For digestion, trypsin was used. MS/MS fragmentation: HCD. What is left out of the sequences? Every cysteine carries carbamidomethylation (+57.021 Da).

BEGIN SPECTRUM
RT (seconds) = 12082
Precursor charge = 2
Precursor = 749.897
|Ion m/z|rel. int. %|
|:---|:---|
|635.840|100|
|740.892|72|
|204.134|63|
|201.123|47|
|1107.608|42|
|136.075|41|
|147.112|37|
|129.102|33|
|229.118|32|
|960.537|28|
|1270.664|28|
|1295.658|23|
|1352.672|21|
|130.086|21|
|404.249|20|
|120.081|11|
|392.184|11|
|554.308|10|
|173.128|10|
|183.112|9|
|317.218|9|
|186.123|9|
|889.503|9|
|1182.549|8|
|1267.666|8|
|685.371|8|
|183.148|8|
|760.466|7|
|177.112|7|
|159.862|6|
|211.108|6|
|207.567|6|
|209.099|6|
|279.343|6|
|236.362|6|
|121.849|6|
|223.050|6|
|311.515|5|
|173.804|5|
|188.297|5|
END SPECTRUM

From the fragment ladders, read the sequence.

The 2+ precursor ion, m/z 749.897, has neutral mass 1497.779 Da.

y fragments, read from the C-terminus, starting with one water and one proton (19.018):
y1 147.112: +128.094 = K
y2 204.134: +57.022 = G
y3 317.218: +113.084 = L/I
y4 404.249: +87.031 = S
y? 760.466: +356.217 = a gap, not read here
y? 889.503: +129.037 = E
y? 960.537: +71.034 = A
y? 1107.608: +147.071 = F
y? 1270.664: +163.056 = Y
Last y ion to whole peptide (MH+): 228.12 = possibly D + L/I, or E + V

b ladder, starting at 1.007 for a proton, read from the N-terminus:
b2 229.118: +228.111 = possibly D + L/I, or E + V, or M + P
b3 392.184: +163.066 = Y
b? 1295.658: +903.474 = a gap, not read here
b? 1352.672: +57.014 = G
Last b ion to MH+ minus water: 128.10 = K

Putting the steps together: <228.111>YFAE<356.217>SLGK. This is not a full sequence. Mass does not tell L from I, so L stands for either.

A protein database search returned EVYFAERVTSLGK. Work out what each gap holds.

228.111: EV, 228.111 by calculation
356.217: RVT, 356.217 by calculation
Total: 1497.783 Da calculated, 1497.779 Da from the precursor.

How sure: 99%
Marked peaks: F immonium 120.081; y1-H2O 129.102; y1-NH3 130.086; Y immonium 136.075; y1 147.112; y2-H2O 186.123; a2 201.123; y2 204.134; b2-H2O 211.108; b2 229.118; y3 317.218; b3 392.184; y4 404.249; y10++ 554.308; y11++ 635.840; y12++ 685.371; p-H2O++ 740.892; y7 760.466; y8 889.503; y9 960.537; y10 1107.608; a11 1267.666; y11 1270.664; b11 1295.658; b12 1352.672